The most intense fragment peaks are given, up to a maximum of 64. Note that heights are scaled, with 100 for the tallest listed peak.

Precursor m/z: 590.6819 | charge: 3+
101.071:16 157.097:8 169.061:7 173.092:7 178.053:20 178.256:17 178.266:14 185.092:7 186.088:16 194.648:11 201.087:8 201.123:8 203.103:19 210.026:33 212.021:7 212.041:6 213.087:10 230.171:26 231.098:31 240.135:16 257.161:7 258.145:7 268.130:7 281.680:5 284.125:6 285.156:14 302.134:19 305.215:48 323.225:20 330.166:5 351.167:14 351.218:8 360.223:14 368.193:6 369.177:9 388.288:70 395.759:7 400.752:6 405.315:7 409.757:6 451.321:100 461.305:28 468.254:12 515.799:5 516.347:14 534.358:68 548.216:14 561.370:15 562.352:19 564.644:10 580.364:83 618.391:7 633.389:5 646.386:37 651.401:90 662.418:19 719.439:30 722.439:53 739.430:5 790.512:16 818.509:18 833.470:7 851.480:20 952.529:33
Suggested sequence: TK[TMTpro]QGVTEAAEK[TMTpro]
P(correct): 99%
Explained intensity: 70%
Backbone bonds with an ion: 9 of 10
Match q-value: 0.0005
Measured neutral mass: 1769.024 Da
Order taken from the database: T1-K2
Annotation:
m/z 451.321: y1
m/z 651.401: y3
m/z 580.364: y2
m/z 534.358: b2
m/z 722.439: y4
m/z 305.215: intact tag
m/z 952.529: y6
m/z 231.098: TE internal
m/z 719.439: b4
m/z 851.480: y5
m/z 562.352: y2-18
m/z 302.134: TEA internal
m/z 203.103: TE-28 internal
m/z 662.418: b3
m/z 818.509: b5
m/z 240.135: GVT-18 internal
m/z 790.512: a5
m/z 186.088: QG internal
m/z 101.071: Q immonium
m/z 561.370: K[TMTpro]Q internal
m/z 516.347: b2-18
m/z 285.156: QGV internal
m/z 360.223: b4^2
m/z 468.254: y6-17^2
m/z 213.087: TE-18 internal
m/z 157.097: GV internal
m/z 201.087: EA internal
m/z 201.123: VT internal
m/z 351.218: b4-18^2
m/z 833.470: y5-18
m/z 618.391: K[TMTpro]QG internal
m/z 258.145: GVT internal
m/z 173.092: EA-28 internal
m/z 400.752: b5-18^2
m/z 284.125: TEA-18 internal
m/z 409.757: b5^2
m/z 515.799: b7-18^2
m/z 633.389: y3-18
m/z 281.680: y2-18^2
m/z 330.166: VTE internal

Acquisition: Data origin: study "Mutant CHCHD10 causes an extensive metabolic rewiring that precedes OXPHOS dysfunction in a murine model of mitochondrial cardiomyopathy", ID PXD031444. The origin of the sample is Mus musculus. Experimental condition: material: heart. The sample was digested using trypsin. MS instrument: Orbitrap Fusion Lumos | fragmentation: HCD.